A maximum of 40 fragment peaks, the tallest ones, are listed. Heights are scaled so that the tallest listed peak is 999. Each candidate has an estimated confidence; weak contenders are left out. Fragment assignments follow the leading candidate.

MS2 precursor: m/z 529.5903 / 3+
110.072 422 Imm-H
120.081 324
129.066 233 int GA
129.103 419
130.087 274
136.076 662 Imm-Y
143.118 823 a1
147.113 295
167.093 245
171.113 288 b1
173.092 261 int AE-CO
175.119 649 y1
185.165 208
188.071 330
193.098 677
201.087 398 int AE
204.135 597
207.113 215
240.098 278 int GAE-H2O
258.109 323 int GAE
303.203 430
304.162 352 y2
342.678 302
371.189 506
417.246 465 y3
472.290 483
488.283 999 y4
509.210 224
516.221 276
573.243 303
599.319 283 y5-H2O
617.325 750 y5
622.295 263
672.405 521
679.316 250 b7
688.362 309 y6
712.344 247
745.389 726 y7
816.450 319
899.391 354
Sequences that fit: {"(cam)-IGGHGAEYGAEALER": "65%", "IGGH(cam)GAEYGAEALER": "5%"}
Precursor neutral mass: 1585.749 Da

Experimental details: Proteolysis: trypsin. Ion dissociation was performed by HCD.